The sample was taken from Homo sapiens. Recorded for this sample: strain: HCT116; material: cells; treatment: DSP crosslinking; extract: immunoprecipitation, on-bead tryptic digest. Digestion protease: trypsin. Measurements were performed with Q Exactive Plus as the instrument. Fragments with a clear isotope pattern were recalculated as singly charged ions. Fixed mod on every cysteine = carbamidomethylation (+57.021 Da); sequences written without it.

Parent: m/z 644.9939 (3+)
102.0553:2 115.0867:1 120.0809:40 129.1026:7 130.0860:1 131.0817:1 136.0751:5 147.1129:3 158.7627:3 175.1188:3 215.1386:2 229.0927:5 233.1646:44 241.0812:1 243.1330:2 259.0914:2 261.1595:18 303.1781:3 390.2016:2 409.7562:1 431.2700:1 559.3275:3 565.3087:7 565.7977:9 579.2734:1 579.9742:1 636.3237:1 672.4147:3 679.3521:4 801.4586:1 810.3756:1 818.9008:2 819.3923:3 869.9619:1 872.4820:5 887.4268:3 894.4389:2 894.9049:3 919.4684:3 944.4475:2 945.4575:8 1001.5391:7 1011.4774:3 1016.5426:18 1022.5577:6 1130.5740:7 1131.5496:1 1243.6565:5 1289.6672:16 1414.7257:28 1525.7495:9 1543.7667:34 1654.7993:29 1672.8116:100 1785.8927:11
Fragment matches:
* 102.0553 = immonium E
* 120.0809 = immonium F
* 175.1188 = y1
* 215.1386 = int LE-CO
* 233.1646 = a2
* 241.0812 = int EE-H2O
* 243.1330 = int LE
* 259.0914 = int EE
* 261.1595 = b2
* 303.1781 = y2
* 390.2016 = b3
* 431.2700 = y3
* 559.3275 = y4
* 565.7977 = y9^2
* 672.4147 = y5
* 679.3521 = y11^2
* 801.4586 = y6
* 872.4820 = y7
* 1001.5391 = y8
* 1130.5740 = y9
* 1243.6565 = y10
* 1414.7257 = y12
* 1525.7495 = y13-H2O
* 1543.7667 = y13
* 1654.7993 = y14-H2O
* 1672.8116 = y14
* 1785.8927 = y15
Assignment: FLEEGNLEEAEIQKQR
ID confidence: almost certain
Elemental formula: C83H133N23O30 | Precursor mass error: +0.5 ppm | Bond coverage: 15 of 15 | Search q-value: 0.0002 | From protein: Oxysterol-binding protein-related protein 3 (OSBPL3, Q9H4L5) | Organism: Homo sapiens | Order not fixed by the main ion series: none